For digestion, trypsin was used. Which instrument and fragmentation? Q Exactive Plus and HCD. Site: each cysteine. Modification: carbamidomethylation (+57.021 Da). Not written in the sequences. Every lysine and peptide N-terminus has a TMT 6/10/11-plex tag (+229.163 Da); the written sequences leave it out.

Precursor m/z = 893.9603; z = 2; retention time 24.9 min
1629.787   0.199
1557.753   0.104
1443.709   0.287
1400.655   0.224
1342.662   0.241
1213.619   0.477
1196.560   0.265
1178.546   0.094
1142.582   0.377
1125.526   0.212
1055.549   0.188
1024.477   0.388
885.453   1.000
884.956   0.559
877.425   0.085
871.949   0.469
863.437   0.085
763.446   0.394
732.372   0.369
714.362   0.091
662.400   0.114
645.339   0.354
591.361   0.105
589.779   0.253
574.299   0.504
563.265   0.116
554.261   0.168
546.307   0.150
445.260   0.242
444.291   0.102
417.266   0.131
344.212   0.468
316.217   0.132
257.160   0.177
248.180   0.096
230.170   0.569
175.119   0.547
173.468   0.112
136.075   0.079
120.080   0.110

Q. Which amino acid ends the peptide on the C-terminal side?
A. Arginine, symbol R.

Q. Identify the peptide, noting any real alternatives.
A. NTEASYETAFGIVR
Confidence: confident, 99%

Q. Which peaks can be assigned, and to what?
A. {"175.119": "y1+", "444.291": "y4+", "591.361": "y5+", "662.400": "y6+", "763.446": "y7+", "1055.549": "y9+", "1142.582": "y10+", "1213.619": "y11+", "1342.662": "y12+", "1443.709": "y13+", "344.212": "b1+", "445.260": "b2+", "574.299": "b3+", "645.339": "b4+", "732.372": "b5+", "1024.477": "b7+", "1125.526": "b8+", "1196.560": "b9+", "1400.655": "b11+", "257.160": "y2-NH3+", "714.362": "b5-H2O+", "877.425": "b6-H2O+", "1178.546": "b9-H2O+", "316.217": "a1+", "417.266": "a2+", "546.307": "a3+", "884.956": "precursor-H2O++", "885.453": "precursor-NH3++", "120.080": "Imm-F", "136.075": "Imm-Y", "230.170": "intact tag"}

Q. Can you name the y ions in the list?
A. y1, y4, y5, y6, y7, y9, y10, y11, y12 and y13.